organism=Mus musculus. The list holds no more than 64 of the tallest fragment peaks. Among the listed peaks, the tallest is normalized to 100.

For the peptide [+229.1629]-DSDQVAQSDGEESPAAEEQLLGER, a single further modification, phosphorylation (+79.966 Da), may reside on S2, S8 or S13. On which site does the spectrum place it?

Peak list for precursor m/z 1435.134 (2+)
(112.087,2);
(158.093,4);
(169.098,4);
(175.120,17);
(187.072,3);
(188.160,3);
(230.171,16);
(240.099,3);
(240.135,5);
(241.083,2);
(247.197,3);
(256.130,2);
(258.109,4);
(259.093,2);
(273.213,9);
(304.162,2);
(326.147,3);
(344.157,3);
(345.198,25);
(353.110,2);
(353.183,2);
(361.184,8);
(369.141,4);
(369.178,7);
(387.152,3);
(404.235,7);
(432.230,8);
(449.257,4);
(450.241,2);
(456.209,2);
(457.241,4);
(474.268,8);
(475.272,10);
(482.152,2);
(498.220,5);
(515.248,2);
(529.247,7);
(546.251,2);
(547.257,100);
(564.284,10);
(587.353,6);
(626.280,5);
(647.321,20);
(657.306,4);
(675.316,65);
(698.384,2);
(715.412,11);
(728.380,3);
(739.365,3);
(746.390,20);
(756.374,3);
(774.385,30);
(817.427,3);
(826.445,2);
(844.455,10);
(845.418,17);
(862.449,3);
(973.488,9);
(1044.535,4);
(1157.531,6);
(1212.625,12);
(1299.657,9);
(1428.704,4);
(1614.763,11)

Checked against y12+ at 1299.657, y13+ at 1428.704 and y15+ at 1614.763: S8 fits, no fit for S13. The ion evidence from b3+ at 547.257, b4+ at 675.316 and b5+ at 774.385 matches a modified S8 and not a modification on S2. With the modification at S8, the peptide reads [+229.1629]-DSDQVAQS[+79.9663]DGEESPAAEEQLLGER.

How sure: almost certain
Identified fragments: 547.257 b3+; 675.316 b4+; 774.385 b5+; 345.198 b1+; 647.321 a4+; 746.390 a5+; 845.418 b6+; 175.120 y1+; 230.171 intact tag; 1212.625 y11+; 715.412 y6+; 1614.763 y15+; 844.455 y7+; 1299.657 y12+; 973.488 b7+; 432.230 b2+; 474.268 y4+; 361.184 y3+; 404.235 a2+; 529.247 b3-H2O+; 369.178 internal PAAE; 587.353 y5+; 1157.531 b9-H3PO4+; 626.280 internal PAAEEQ; 498.220 internal PAAEE; 240.135 internal PAA; 158.093 y1-NH3+; 258.109 internal EQ; 1044.535 y9+; 457.241 y4-NH3+; 169.098 internal PA; 1428.704 y13+; 657.306 b4-H2O+; 369.141 internal EEQ-H2O; 344.157 y3-NH3+; 240.099 internal EQ-H2O; 187.072 internal GE; 817.427 a6+; 756.374 b5-H2O+; 387.152 internal EEQ; 256.130 internal SPA; 241.083 internal EE-H2O; 112.087 imm(R-NH3); 259.093 internal EE; 304.162 y2+; 698.384 y6-NH3+; 826.445 y7-H2O+